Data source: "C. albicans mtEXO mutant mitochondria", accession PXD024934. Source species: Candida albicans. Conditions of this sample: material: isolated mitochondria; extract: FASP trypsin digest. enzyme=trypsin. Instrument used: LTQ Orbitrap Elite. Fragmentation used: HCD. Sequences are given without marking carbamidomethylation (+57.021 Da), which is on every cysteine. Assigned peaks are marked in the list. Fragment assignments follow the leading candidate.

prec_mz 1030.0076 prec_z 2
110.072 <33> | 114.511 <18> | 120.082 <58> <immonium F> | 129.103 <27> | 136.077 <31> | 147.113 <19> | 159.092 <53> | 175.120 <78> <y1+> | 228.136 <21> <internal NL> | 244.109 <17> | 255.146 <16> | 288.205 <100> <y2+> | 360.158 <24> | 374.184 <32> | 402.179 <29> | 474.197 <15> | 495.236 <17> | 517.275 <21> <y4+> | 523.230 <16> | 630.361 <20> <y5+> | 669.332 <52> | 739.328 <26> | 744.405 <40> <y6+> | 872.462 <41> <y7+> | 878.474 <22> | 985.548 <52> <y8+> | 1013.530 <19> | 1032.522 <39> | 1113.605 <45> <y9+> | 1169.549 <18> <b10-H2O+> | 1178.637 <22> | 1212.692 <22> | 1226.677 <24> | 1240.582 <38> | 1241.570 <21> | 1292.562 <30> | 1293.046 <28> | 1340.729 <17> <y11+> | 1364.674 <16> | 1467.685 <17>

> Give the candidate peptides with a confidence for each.
FDNNNNNLQLQNLNDIR (almost certain, 99%)

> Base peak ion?
m/z: 288.205 | Ion: y2+ | Description: the last 2 residues (IR), charge 1+

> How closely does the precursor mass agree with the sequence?
The computed m/z is 1030.0012; the error is therefore +6.2 ppm.

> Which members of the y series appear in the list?
y1, y2, y4, y5, y6, y7, y8, y9 and y11.